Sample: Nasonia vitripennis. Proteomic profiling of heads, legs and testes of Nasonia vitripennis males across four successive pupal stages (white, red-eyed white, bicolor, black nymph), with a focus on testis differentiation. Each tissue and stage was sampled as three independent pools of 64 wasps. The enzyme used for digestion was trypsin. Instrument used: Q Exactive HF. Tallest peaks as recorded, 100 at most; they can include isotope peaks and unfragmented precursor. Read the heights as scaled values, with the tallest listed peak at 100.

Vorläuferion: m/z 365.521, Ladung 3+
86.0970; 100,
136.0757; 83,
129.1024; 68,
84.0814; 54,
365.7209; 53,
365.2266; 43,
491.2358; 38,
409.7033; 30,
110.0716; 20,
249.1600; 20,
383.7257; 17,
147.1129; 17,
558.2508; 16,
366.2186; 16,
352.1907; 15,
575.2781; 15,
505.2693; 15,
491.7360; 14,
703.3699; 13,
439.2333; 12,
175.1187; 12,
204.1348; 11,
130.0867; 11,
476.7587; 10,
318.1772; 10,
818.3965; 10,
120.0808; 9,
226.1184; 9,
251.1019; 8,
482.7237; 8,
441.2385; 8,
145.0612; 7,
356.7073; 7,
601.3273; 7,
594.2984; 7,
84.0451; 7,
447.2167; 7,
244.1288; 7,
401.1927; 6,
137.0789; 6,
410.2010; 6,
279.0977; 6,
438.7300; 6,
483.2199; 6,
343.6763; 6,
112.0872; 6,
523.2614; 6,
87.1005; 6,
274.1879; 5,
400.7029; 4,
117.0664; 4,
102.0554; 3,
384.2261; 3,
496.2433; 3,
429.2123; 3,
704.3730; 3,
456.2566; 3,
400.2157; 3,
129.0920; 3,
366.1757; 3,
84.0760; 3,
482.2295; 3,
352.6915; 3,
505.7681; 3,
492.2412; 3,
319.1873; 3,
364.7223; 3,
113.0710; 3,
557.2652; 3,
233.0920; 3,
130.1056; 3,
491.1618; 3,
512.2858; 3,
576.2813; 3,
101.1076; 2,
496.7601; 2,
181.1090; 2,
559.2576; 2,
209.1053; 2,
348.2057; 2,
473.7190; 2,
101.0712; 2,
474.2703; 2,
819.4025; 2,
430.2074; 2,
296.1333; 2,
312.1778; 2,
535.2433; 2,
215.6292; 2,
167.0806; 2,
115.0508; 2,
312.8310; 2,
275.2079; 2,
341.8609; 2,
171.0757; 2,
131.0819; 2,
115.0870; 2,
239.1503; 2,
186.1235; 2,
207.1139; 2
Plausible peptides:
* LYDKQENGK 0.99
Chemical formula: C47H75N13O17
Calculated monoisotopic mass: 1093.5404 Da
Explained intensity: 63%
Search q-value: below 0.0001
Neutral mass: 1093.541 Da
Order not shown by the fragments: none
Peaks accounted for:
84.0451: immonium E-H2O
84.0814: immonium K-NH3
86.0970: immonium L/I
87.1005: immonium L/I isotope
101.0712: immonium Q
101.1076: immonium K
102.0554: immonium E
129.1024: y(1)-H2O
130.0867: y(1)-NH3
130.1056: y(1)-H2O isotope
136.0757: immonium Y
137.0789: immonium Y isotope
147.1129: y(1)
186.1235: y(2)-H2O
204.1348: y(2)
244.1288: int DK
249.1600: a(2)
251.1019: int YD-CO
279.0977: int YD
318.1772: y(3)
343.6763: y(6)-NH3++
352.1907: y(6)++
352.6915: y(6)++ isotope
400.7029: y(7)-H2O++
401.1927: y(7)-NH3++
409.7033: y(7)++
410.2010: y(7)++ isotope
429.2123: y(4)-H2O
447.2167: y(4)
482.2295: y(8)-H2O++
482.7237: y(8)-NH3++
491.2358: y(8)++
491.7360: y(8)++ isotope
492.2412: y(8)++ 2nd isotope
557.2652: y(5)-H2O
558.2508: y(5)-NH3
559.2576: y(5)-NH3 isotope
575.2781: y(5)
576.2813: y(5) isotope
703.3699: y(6)
704.3730: y(6) isotope
818.3965: y(7)
819.4025: y(7) isotope